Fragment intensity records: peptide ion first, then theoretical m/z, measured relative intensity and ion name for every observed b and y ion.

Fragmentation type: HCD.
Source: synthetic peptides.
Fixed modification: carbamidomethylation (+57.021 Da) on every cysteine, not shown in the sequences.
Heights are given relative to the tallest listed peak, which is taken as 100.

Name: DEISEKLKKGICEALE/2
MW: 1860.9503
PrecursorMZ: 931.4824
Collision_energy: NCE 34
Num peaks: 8
148.06 14 y_1+
245.08 100 b_2+
261.14 8 y_2+
358.16 19 b_3+
445.19 8 b_4+
574.24 3 b_5+
801.41 4 b_14++
815.41 11 b_7+

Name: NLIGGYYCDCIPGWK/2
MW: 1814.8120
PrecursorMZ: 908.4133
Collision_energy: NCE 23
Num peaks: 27
147.11 5 y_1+
228.13 48 b_2+
333.19 2 y_2+
341.22 46 b_3+
390.21 3 y_3+
398.24 6 b_4+
455.26 3 b_5+
487.27 100 y_4+
599.75 1 y_9++
600.35 3 y_5+
618.32 7 b_6+
681.29 1 y_10++
738.31 6 y_12++
760.38 4 y_6+
781.39 3 b_7+
794.85 48 y_13++
851.39 5 y_14++
875.41 7 y_7+
1035.44 17 y_8+
1056.45 3 b_9+
1198.50 25 y_9+
1216.48 4 b_10+
1329.56 16 b_11+
1361.57 7 y_10+
1418.59 11 y_11+
1475.61 51 y_12+
1588.69 6 y_13+

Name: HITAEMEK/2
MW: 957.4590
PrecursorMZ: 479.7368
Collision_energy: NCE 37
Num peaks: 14
147.11 50 y_1+
251.15 100 b_2+
276.16 28 y_2+
352.20 11 b_3+
407.20 37 y_3+
411.21 1 y_7++
423.24 16 b_4+
536.24 13 y_4+
552.28 49 b_5+
607.28 11 y_5+
683.32 11 b_6+
708.32 45 y_6+
812.36 2 b_7+
821.41 16 y_7+

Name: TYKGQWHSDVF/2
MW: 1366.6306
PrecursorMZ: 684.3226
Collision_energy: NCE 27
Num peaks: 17
166.09 33 y_1+
265.12 16 b_2+
265.15 13 y_2+
450.23 6 b_4+
451.22 12 b_7++
494.74 10 b_8++
552.25 100 b_9++
578.29 11 b_5+
601.78 59 b_10++
604.27 11 y_5+
633.80 7 y_10++
764.37 8 b_6+
790.35 13 y_6+
901.43 24 b_7+
975.43 37 y_8+
1103.53 37 y_9+
1202.56 6 b_10+

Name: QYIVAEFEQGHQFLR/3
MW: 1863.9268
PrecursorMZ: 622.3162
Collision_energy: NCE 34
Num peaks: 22
175.12 50 y_1+
288.20 25 y_2+
292.13 30 b_2+
350.70 8 y_5++
379.21 8 y_6++
405.21 13 b_3+
435.27 38 y_3+
443.24 8 y_7++
507.76 8 y_8++
563.33 59 y_4+
581.29 60 y_9++
645.81 27 y_10++
681.33 69 y_11++
700.39 36 y_5+
730.87 21 y_12++
757.41 100 y_6+
787.41 25 y_13++
885.47 79 y_7+
1014.51 61 y_8+
1161.58 43 y_9+
1290.62 10 y_10+
1361.66 31 y_11+